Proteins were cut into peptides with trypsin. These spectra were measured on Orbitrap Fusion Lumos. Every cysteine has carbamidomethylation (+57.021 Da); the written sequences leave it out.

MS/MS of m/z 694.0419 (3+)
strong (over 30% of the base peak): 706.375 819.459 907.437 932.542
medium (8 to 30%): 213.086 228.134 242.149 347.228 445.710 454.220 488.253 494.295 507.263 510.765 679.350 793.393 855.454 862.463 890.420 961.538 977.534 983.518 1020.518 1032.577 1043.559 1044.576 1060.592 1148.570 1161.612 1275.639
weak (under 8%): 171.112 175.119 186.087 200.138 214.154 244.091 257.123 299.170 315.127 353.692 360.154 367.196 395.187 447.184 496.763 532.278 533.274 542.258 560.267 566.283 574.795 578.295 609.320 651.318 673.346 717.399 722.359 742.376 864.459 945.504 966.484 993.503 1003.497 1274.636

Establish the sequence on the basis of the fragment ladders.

Precursor at m/z 694.0419 and 3+, hence neutral mass 2079.104 Da.

Series: y; read from: C-terminus; start: water plus a proton (19.018):
y(n) 347.228: +328.210 = an open gap
y(n) 494.295: +147.067 = F
y(n) 609.320: +115.025 = D
y(n) 706.375: +97.055 = P
y(n) 819.459: +113.084 = L/I
y(n) 932.542: +113.083 = L/I
y(n) 1060.592: +128.050 = Q
From: last y ion; to: whole peptide (MH+); difference: 1019.52 = an open gap

b series, read from the N-terminus, beginning at a proton (1.007):
b2 186.087: +185.080 = a gap that could be A + N, or G + Q
b3 257.123: +71.036 = A
b5 507.263: +250.140 = a gap that could be H + L/I
b6 578.295: +71.032 = A
b7 679.350: +101.055 = T
b8 793.393: +114.043 = N
b9 907.437: +114.044 = N
b10 1020.518: +113.081 = L/I
b11 1148.570: +128.052 = Q

Sequence with mass gaps: {185.080}A{250.140}ATNNLQLLPDF{328.210}. Mass does not tell L from I, so L stands for either.

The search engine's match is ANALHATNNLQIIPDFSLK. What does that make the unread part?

The gap of 185.080 is AN, calculated 185.080.
The gap of 250.140 is LH, calculated 250.143.
The gap of 328.210 is SLK, calculated 328.211.
Peptide mass: 2079.111 Da (calculated).

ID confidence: 0.99
Assignments: b2 at 186.087; internal-PD at 213.086; internal-LQ-28 at 214.154; internal-LQ at 242.149; b3 at 257.123; internal-NAL at 299.170; y3 at 347.228; y6^2+ at 353.692; internal-PDF at 360.154; b9-17^2+ at 445.710; internal-PDFS at 447.184; b9^2+ at 454.220; y4 at 494.295; b5 at 507.263; b10^2+ at 510.765; internal-PDFSL at 560.267; b11-17^2+ at 566.283; b11^2+ at 574.795; b6 at 578.295; y5 at 609.320; b7 at 679.350; y6 at 706.375; b8 at 793.393; y7 at 819.459; b9-17 at 890.420; b9 at 907.437; y8 at 932.542; b10-17 at 1003.497; b10 at 1020.518; y9-17 at 1043.559; y9 at 1060.592; b11 at 1148.570
Apparently also in the isolation window: INEAVECLLSLK (2+), giving b2 at 228.134; y7 at 862.463; y8 at 961.538; y9 at 1032.577; y10 at 1161.612